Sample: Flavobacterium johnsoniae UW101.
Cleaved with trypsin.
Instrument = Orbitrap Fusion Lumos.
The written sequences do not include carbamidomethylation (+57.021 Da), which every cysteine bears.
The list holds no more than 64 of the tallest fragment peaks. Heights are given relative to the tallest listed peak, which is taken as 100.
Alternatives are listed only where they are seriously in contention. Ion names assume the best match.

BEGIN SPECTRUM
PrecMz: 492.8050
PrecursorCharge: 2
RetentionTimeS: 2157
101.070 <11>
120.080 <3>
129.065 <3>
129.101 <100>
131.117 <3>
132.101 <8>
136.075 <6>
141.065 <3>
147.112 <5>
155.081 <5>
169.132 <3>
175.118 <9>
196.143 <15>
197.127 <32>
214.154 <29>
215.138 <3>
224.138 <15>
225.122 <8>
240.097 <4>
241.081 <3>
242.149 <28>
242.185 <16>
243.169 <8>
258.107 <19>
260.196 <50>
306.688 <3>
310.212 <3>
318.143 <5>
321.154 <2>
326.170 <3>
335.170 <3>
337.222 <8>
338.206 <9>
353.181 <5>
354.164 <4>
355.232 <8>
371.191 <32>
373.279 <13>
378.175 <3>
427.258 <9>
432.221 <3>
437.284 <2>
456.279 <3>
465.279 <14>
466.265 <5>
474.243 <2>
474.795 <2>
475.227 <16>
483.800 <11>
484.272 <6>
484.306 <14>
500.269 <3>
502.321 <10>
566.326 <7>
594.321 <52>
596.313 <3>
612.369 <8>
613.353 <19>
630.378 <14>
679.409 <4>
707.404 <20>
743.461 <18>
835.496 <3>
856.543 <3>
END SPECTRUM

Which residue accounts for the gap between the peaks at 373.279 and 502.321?
The spacing of 129.042 matches glutamate (E), whose residue mass is 129.043.

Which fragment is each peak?
y1 +I	132.101
y2 +K	260.196
y3 +I	373.279
y4 +E	502.321
y5 +Q	630.378
y6 +L	743.461
y7 +L	856.543
b2 +QL	242.149
b3 +L	355.232
b7^2	427.258
y2-H2O	242.185
y2-NH3	243.169
y4-H2O	484.306
y5-H2O	612.369
y5-NH3	613.353
y5-H2O^2	306.688
b2-H2O	224.138
b2-NH3	225.122
b3-H2O	337.222
b3-NH3	338.206
b4-H2O	465.279
b4-NH3	466.265
b5-H2O	594.321
b6-H2O	707.404
b7-H2O	835.496
a1	101.070
a2	214.154
parent-H2O^2	483.800
int(QE-H2O)	240.097
int(QE)	258.107
int(LQE-H2O)	353.181
int(LQE)	371.191
int(LLQE)	484.272

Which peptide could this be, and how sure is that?
QLLQEIKI
Reliability: 99%

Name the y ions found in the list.
y1, y2, y3, y4, y5, y6 and y7.

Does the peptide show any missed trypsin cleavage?
1 in total, after K7.

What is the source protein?
Molybdopterin-synthase adenylyltransferase (Fjoh_4639, A5FAY8), residues 348 to 355.